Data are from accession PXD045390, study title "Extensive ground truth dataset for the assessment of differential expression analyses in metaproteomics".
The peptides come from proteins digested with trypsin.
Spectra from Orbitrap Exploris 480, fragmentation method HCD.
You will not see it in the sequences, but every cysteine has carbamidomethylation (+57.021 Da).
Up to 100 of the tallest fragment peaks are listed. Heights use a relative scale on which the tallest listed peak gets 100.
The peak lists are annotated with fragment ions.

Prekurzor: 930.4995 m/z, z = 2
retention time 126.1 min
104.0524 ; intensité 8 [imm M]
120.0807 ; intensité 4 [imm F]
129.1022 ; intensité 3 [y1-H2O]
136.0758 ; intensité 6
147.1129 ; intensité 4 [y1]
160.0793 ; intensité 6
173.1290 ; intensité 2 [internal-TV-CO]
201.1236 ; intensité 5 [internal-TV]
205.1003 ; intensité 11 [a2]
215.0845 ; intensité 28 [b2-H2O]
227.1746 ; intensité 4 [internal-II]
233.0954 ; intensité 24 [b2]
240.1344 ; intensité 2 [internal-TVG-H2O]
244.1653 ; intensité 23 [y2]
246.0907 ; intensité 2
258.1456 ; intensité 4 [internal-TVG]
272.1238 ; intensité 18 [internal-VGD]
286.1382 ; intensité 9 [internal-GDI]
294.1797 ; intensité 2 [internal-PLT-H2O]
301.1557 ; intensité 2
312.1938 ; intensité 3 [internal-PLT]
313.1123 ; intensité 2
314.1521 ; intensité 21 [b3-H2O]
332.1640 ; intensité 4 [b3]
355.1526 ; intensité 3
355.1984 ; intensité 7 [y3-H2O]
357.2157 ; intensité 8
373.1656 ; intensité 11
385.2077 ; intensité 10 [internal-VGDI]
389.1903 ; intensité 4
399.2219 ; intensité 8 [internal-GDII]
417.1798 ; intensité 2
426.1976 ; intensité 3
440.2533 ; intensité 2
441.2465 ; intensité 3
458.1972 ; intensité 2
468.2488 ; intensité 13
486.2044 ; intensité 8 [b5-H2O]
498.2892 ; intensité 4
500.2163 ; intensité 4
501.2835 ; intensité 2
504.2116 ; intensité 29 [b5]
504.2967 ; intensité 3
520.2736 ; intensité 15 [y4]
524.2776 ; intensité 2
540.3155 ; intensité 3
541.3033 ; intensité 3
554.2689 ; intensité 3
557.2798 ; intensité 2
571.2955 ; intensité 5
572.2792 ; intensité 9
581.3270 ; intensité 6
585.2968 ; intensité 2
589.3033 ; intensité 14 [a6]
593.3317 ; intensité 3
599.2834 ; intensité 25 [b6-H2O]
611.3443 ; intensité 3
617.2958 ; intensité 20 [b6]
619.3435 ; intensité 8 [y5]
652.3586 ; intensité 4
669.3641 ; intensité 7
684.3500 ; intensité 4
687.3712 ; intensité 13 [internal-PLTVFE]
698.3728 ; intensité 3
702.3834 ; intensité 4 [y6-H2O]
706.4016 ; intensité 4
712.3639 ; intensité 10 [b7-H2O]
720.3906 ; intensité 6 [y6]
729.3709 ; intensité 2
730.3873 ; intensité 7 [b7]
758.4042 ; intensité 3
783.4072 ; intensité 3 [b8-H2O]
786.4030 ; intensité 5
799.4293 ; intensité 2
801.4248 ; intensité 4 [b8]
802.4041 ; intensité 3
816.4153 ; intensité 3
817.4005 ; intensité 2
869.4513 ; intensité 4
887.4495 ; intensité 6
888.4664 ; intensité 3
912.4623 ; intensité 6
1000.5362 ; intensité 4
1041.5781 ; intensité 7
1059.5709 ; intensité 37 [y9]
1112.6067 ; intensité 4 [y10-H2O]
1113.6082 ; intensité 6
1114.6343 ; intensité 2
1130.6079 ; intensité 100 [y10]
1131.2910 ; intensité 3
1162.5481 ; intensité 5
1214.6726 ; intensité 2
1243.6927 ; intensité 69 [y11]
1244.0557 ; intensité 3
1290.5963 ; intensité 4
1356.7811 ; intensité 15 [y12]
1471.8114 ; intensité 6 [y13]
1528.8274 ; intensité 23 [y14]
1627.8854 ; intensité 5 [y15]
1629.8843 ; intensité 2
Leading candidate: MTVGDIIAEPLTVFEPK (99%)
Elemental formula: C85H138N18O26S
Precursor error: +5.1 ppm
Backbone bonds with an ion: 12 of 16
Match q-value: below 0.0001
Observed mass: 1858.984 Da
Residues whose order the peaks leave open: M1-T2, E9-L11, F14-E15